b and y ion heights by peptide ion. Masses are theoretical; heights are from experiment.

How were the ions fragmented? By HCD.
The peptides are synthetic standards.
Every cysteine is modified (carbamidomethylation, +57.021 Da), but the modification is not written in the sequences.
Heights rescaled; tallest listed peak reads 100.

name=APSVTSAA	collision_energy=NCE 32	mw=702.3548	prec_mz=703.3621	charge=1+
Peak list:
632.325 ... 26 y7
614.314 ... 35 b7
543.277 ... 35 b6
456.245 ... 76 b5
448.240 ... 10 y5
355.198 ... 62 b4
349.172 ... 30 y4
256.129 ... 100 b3
248.124 ... 11 y3
169.097 ... 66 b2
161.092 ... 8 y2

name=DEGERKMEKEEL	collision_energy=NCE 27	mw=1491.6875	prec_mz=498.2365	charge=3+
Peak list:
778.365 ... 1 y6
715.337 ... 2 b6
689.338 ... 7 y11++
681.304 ... 22 b11++
647.325 ... 3 y5
624.816 ... 100 y10++
616.782 ... 7 b10++
596.306 ... 4 y9++
552.261 ... 3 b9++
531.784 ... 11 y8++
518.282 ... 1 y4
488.214 ... 1 b8++
431.141 ... 2 b4
423.692 ... 3 b7++
389.686 ... 2 y6++
302.098 ... 1 b3
245.077 ... 20 b2
132.102 ... 12 y1

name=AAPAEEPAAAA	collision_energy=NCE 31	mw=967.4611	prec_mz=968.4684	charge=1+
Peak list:
879.421 ... 5 b10
826.394 ... 18 y9
808.384 ... 17 b9
737.346 ... 23 b8
666.309 ... 27 b7
569.257 ... 27 b6
529.262 ... 5 y6
440.214 ... 20 b5
400.219 ... 100 y5
311.171 ... 57 b4
303.166 ... 4 y4
240.134 ... 57 b3
232.129 ... 9 y3
161.092 ... 4 y2
143.081 ... 8 b2

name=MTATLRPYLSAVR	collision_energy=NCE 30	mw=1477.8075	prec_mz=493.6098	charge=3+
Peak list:
805.457 ... 9 y7
674.391 ... 88 y12++
623.867 ... 100 y11++
588.348 ... 25 y10++
537.825 ... 8 y9++
481.283 ... 3 y8++
432.257 ... 4 y4
233.095 ... 7 b2
175.119 ... 5 y1

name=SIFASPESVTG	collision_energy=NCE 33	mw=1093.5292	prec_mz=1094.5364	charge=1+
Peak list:
819.388 ... 5 b8
732.356 ... 6 b7
676.315 ... 13 y7
589.283 ... 100 y6
506.261 ... 20 b5
419.229 ... 25 b4
363.187 ... 5 y4
348.192 ... 41 b3
201.123 ... 20 b2
177.087 ... 12 y2

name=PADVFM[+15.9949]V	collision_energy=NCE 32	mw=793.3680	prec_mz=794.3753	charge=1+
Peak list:
677.296 ... 10 b6
530.261 ... 25 b5
412.190 ... 22 y3
383.193 ... 63 b4
284.124 ... 100 b3
265.122 ... 21 y2
169.097 ... 11 b2

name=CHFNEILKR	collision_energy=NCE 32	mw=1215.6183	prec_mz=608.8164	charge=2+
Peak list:
1042.514 ... 4 b8
919.536 ... 100 y7
914.419 ... 5 b7
801.335 ... 7 b6
772.468 ... 43 y6
688.251 ... 10 b5
658.425 ... 10 y5
529.382 ... 11 y4
528.801 ... 38 y8++
445.165 ... 16 b3
416.298 ... 4 y3
303.214 ... 7 y2
298.097 ... 73 b2
175.119 ... 38 y1

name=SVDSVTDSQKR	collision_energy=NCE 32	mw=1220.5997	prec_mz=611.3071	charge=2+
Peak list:
1035.506 ... 100 y9
920.480 ... 42 y8
833.448 ... 25 y7
734.379 ... 94 y6
633.331 ... 29 y5
518.305 ... 28 y4
460.743 ... 16 y8++
389.167 ... 11 b4
367.693 ... 7 y6++
302.135 ... 19 b3
187.108 ... 34 b2
175.119 ... 19 y1

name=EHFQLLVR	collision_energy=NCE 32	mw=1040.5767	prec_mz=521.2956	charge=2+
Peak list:
775.482 ... 100 y6
768.404 ... 2 b6
655.320 ... 2 b5
628.414 ... 44 y5
542.236 ... 2 b4
500.355 ... 22 y4
456.774 ... 31 y7++
414.177 ... 12 b3
387.271 ... 14 y3
274.187 ... 7 y2
267.109 ... 44 b2
175.119 ... 16 y1

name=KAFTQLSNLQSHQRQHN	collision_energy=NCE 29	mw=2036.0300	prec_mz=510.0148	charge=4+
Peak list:
890.473 ... 5 b8
819.397 ... 3 y6
776.430 ... 3 b7
731.369 ... 34 y12++
689.398 ... 12 b6
682.338 ... 4 y5
674.827 ... 100 y11++
631.311 ... 66 y10++
576.314 ... 50 b5
574.289 ... 35 y9++
554.279 ... 3 y4
517.747 ... 25 y8++
487.915 ... 2 y12+++
453.718 ... 17 y7++
450.220 ... 8 y11+++
448.255 ... 11 b4
410.202 ... 5 y6++
388.719 ... 6 b7++
383.195 ... 3 y9+++
347.208 ... 4 b3
345.203 ... 3 b6++
288.661 ... 5 b5++
270.120 ... 3 y2
200.139 ... 4 b2
133.061 ... 17 y1

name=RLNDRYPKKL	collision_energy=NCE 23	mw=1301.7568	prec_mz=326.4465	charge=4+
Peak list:
522.291 ... 62 b8++
517.293 ... 14 y8++
499.262 ... 64 b4
485.345 ... 11 y4
460.272 ... 21 y7++
458.243 ... 7 b7++
409.717 ... 45 b6++
402.758 ... 7 y6++
391.228 ... 68 b9+++
388.292 ... 12 y3
384.235 ... 7 b3
382.893 ... 1 y9+++
348.530 ... 2 b8+++
328.185 ... 93 b5++
324.708 ... 2 y5++
307.184 ... 4 y7+++
270.192 ... 43 b2
268.841 ... 100 y6+++
260.197 ... 25 y2
243.176 ... 12 y4++
219.126 ... 1 b5+++
132.102 ... 6 y1

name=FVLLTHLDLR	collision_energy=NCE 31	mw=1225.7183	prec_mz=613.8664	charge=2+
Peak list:
1079.657 ... 2 y9
980.589 ... 61 y8
939.530 ... 16 b8
867.505 ... 46 y7
824.503 ... 3 b7
754.421 ... 72 y6
711.419 ... 3 b6
653.373 ... 36 y5
574.360 ... 2 b5
540.332 ... 8 y9++
516.314 ... 13 y4
490.798 ... 34 y8++
473.312 ... 3 b4
434.256 ... 15 y7++
403.230 ... 8 y3
377.714 ... 17 y6++
360.228 ... 33 b3
327.190 ... 11 y5++
288.203 ... 100 y2
247.144 ... 74 b2
175.119 ... 8 y1

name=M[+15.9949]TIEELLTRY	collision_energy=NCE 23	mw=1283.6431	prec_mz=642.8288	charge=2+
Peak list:
1137.615 ... 4 y9
1103.577 ... 2 b9
1036.567 ... 21 y8
947.475 ... 4 b8
923.483 ... 40 y7
846.428 ... 8 b7
794.441 ... 16 y6
733.344 ... 9 b6
665.398 ... 14 y5
620.260 ... 8 b5
552.292 ... 100 b9++
518.787 ... 1 y8++
491.217 ... 10 b4
439.230 ... 20 y3
362.174 ... 20 b3
338.182 ... 10 y2
249.090 ... 26 b2
182.081 ... 4 y1